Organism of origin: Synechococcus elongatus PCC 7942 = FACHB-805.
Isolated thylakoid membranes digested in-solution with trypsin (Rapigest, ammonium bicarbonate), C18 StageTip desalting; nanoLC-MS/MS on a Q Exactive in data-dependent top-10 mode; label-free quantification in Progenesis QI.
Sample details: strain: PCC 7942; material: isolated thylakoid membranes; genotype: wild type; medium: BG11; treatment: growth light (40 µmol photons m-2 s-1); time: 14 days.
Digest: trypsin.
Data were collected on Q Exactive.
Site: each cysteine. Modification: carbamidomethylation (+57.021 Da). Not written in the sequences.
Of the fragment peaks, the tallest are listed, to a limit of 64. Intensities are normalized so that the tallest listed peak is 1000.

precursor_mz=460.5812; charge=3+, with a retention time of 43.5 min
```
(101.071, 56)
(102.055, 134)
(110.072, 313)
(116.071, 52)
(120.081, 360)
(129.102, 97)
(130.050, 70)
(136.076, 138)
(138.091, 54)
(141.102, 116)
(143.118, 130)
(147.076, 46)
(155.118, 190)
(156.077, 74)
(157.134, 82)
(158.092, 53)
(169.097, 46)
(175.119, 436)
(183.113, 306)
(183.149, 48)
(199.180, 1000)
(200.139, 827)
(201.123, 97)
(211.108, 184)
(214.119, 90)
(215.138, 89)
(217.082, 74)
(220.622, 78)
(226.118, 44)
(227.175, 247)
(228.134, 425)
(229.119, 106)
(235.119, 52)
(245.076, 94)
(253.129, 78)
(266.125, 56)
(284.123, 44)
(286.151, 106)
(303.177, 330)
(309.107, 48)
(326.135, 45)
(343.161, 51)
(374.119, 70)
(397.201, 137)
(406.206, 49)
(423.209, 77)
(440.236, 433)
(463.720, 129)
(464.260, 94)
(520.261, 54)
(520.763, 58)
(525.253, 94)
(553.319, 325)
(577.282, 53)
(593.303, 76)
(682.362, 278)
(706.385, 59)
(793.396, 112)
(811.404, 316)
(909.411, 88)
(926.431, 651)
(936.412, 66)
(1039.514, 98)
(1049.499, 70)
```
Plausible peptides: {"LLNLDEELHQR": 0.99}
Modified residues: none | Elemental formula: C59H98N18O20 | Monoisotopic mass: 1378.7205 Da | Precursor mass error: +0.9 ppm | Cleavages seen: 9 of 10 | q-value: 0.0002
Fragment ions:
```
(101.071, 56) <imm. Q>
(102.055, 134) <imm. E>
(110.072, 313) <imm. H>
(116.071, 52) <n/a>
(120.081, 360) <n/a>
(129.102, 97) <n/a>
(130.050, 70) <n/a>
(136.076, 138) <n/a>
(138.091, 54) <n/a>
(141.102, 116) <n/a>
(143.118, 130) <n/a>
(147.076, 46) <n/a>
(155.118, 190) <n/a>
(156.077, 74) <n/a>
(157.134, 82) <n/a>
(158.092, 53) <y1-NH3>
(169.097, 46) <n/a>
(175.119, 436) <y1>
(183.113, 306) <n/a>
(183.149, 48) <n/a>
(199.180, 1000) <a2>
(200.139, 827) <int(LN-CO)>
(201.123, 97) <int(LD-CO)>
(211.108, 184) <n/a>
(214.119, 90) <n/a>
(215.138, 89) <n/a>
(217.082, 74) <int(DE-CO)>
(220.622, 78) <y3++>
(226.118, 44) <n/a>
(227.175, 247) <b2>
(228.134, 425) <int(LN)>
(229.119, 106) <int(LD)>
(235.119, 52) <n/a>
(245.076, 94) <int(DE)>
(253.129, 78) <n/a>
(266.125, 56) <int(HQ)>
(284.123, 44) <n/a>
(286.151, 106) <y2-NH3>
(303.177, 330) <y2>
(309.107, 48) <n/a>
(326.135, 45) <n/a>
(343.161, 51) <int(NLD)>
(374.119, 70) <int(DEE)>
(397.201, 137) <y6-H2O++>
(406.206, 49) <y6++>
(423.209, 77) <y3-NH3>
(440.236, 433) <y3>
(463.720, 129) <y7++>
(464.260, 94) <n/a>
(520.261, 54) <y8++>
(520.763, 58) <y8++ 13C>
(525.253, 94) <n/a>
(553.319, 325) <y4>
(577.282, 53) <y9++>
(593.303, 76) <n/a>
(682.362, 278) <y5>
(706.385, 59) <n/a>
(793.396, 112) <y6-H2O>
(811.404, 316) <y6>
(909.411, 88) <y7-NH3>
(926.431, 651) <y7>
(936.412, 66) <n/a>
(1039.514, 98) <y8>
(1049.499, 70) <n/a>
```